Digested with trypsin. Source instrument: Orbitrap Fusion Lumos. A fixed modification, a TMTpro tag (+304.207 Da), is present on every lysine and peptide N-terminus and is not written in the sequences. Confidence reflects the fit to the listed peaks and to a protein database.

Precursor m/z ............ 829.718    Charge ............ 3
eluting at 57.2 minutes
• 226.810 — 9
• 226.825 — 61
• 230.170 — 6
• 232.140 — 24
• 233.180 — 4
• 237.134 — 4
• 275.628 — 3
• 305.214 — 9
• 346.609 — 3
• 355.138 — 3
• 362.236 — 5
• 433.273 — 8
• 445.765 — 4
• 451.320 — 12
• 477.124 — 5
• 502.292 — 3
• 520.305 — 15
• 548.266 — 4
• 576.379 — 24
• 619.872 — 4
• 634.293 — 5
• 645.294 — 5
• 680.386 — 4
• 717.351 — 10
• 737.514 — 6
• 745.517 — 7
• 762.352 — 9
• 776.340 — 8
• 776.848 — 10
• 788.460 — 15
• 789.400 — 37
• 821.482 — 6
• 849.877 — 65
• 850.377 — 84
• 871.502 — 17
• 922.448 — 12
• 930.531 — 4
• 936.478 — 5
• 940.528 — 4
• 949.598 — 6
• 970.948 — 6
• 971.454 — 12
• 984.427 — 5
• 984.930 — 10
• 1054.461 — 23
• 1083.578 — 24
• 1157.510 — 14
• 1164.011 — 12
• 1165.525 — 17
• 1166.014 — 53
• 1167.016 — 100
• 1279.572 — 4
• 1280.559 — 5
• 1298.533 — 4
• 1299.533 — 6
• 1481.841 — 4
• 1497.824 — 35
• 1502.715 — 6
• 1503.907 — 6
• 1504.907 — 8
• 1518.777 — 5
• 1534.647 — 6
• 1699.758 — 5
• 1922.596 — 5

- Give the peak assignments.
  232.14 -> y2 +GR, 762.35 -> y6, 1054.46 -> y8 +YE, 1298.53 -> y10 +ED, 776.34 -> y12++ +PR, 849.88 -> y13++ +F, 984.43 -> y16++ +PGD, 362.24 -> b1 +G, 433.27 -> b2 +A, 520.31 -> b3 +S, 789.40 -> b6 +PGD, 936.48 -> b7 +F, 717.35 -> b11++, 970.95 -> b15++, 1534.65 -> y12-NH3, 502.29 -> b3-H2O, 305.21 -> tag ion, 776.85 -> y12++ M+1, 850.38 -> y13++ M+1, 971.45 -> b15++ M+1, 984.93 -> y16++ M+1, 1299.53 -> y10 M+1

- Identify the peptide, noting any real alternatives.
  GASPGDFPREDYETNWEGR
Certainty: 99%
Competing matches: nothing close

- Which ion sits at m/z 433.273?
  The peak at m/z 433.273 is the ion b2, which here means the first 2 residues (GA), charge 1+.

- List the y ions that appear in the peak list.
  y2, y6, y8, y10, y12, y13 and y16.